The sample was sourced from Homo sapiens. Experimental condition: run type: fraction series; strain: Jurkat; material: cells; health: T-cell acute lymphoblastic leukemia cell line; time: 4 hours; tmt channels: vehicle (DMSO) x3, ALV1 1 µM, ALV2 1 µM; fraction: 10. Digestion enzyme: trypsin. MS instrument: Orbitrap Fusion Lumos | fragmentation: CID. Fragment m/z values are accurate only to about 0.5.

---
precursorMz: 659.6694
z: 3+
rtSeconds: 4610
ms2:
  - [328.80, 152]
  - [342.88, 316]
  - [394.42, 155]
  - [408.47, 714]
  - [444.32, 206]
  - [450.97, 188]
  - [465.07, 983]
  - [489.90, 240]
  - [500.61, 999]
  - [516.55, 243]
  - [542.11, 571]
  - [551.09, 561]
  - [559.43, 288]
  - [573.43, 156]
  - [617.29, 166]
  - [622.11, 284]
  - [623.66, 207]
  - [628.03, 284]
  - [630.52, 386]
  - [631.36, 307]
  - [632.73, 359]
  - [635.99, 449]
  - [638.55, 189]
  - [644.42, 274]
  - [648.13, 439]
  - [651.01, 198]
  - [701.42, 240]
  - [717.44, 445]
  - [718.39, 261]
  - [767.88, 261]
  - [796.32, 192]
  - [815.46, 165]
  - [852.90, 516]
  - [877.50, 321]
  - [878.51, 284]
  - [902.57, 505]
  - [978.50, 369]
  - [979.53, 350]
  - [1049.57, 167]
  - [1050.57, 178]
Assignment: (tmt)-HM(ox)GLMLATC(cam)SADGIVR
Conf.: fair, 70%
Other possibilities: (tmt)-HMGLM(ox)LATC(cam)SADGIVR, speculative, 25%
Species: Homo sapiens; Measured neutral mass: 1975.986 Da
Fragment annotation under the best match: b4++ 342.88, b5++ 408.47, y4 444.32, b6++ 465.07, y9++ 489.90, b7++ 500.61, y10-H2O++ 516.55, b8++ 551.09, y5 559.43, b9-H2O++ 622.11, y6 630.52, y12-H2O++ 638.55, y7 717.44, y7 isotope 718.39, b13++ 796.32, b5 815.46, b14++ 852.90, y8 877.50, y9 978.50, y10 1049.57